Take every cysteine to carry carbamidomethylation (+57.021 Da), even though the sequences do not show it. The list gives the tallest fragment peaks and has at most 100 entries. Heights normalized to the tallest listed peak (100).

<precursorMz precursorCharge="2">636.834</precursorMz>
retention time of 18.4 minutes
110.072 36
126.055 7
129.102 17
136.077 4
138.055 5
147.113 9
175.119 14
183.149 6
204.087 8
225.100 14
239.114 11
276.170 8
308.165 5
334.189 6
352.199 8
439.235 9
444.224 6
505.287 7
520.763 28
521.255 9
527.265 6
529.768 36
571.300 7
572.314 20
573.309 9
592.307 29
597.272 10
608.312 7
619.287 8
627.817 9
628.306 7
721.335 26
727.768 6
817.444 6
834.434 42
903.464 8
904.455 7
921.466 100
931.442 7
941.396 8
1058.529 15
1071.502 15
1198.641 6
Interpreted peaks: 175.119 y1 +R; 592.307 y6; 721.335 y7 +E; 834.434 y8 +L; 921.466 y9 +S; 1058.529 y10 +H; 529.768 y10^2; 352.199 b3 +LTH; 439.235 b4 +S; 521.255 b10^2; 903.464 y9-H2O; 904.455 y9-NH3; 520.763 y10-H2O^2; 334.189 b3-H2O; 627.817 p-H2O^2; 628.306 p-NH3^2; 225.100 int(HS); 239.114 int(TH); 110.072 immonium H
Shortlist:
- LTHSLESSSVGR (0.99)
PTMs: none
Theoretical neutral mass: 1271.6470 Da
Bonds covered: 7 of 11
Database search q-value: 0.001
Precursor neutral mass: 1271.653 Da
Residues the ladder does not order: L1-T2, S7-V10

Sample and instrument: Sample details: organism: Paraescarpia echinospica with endosymbiont; material: trophosome; setting: deep-sea cold seep. The sample was digested using trypsin. Data acquired on LTQ Orbitrap.